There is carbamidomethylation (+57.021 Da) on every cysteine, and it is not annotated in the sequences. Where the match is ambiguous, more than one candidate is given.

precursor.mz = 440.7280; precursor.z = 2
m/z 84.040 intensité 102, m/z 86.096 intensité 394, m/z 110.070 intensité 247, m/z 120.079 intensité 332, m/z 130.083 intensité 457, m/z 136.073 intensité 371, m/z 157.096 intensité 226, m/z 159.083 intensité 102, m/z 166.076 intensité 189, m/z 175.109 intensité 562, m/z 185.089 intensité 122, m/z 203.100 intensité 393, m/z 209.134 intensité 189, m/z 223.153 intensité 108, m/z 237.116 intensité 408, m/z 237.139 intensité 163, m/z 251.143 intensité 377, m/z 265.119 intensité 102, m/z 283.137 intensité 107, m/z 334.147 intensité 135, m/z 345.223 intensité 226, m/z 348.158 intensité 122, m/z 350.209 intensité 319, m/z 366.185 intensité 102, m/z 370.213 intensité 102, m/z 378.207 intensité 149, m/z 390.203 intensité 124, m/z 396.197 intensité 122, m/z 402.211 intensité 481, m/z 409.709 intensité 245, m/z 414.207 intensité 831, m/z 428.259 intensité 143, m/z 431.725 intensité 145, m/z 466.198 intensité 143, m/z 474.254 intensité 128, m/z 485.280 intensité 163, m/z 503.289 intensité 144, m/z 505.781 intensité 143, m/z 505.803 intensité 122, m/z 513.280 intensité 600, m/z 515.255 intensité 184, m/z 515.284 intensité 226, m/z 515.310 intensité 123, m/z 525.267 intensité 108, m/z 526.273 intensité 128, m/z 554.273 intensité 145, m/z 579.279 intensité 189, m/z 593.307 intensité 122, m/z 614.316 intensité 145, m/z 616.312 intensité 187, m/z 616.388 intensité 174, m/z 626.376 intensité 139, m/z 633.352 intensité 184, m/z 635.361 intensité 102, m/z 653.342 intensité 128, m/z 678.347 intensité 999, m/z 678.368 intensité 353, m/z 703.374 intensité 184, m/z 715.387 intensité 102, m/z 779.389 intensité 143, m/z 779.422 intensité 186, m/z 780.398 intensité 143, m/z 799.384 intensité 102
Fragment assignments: [(402.211, "y3"), (678.368, "y5"), (779.422, "y6"), (390.203, "y6^2+"), (203.100, "b2"), (616.312, "b5"), (715.387, "b6"), (185.089, "b2-H2O"), (348.158, "b3-H2O"), (175.109, "a2"), (431.725, "parent-H2O^2+"), (86.096, "imm(L/I)"), (110.070, "imm(H)"), (120.079, "imm(F)"), (136.073, "imm(Y)")]
Proposed peptide: TTYIHVF
P(correct): 0.98
PTMs: none
Chemical formula: C43H61N9O11
Precursor mass error: -8.6 ppm
Matched intensity: 29%
Protein: Matrix-remodeling-associated protein 5 (MXRA5, Q9NR99)
Protein positions: 2822-2828
Protein's organism: Homo sapiens
Order not shown by the fragments: Y3-I4

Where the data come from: Source species: Homo sapiens. The protease here was trypsin. MS instrument: TripleTOF 5600.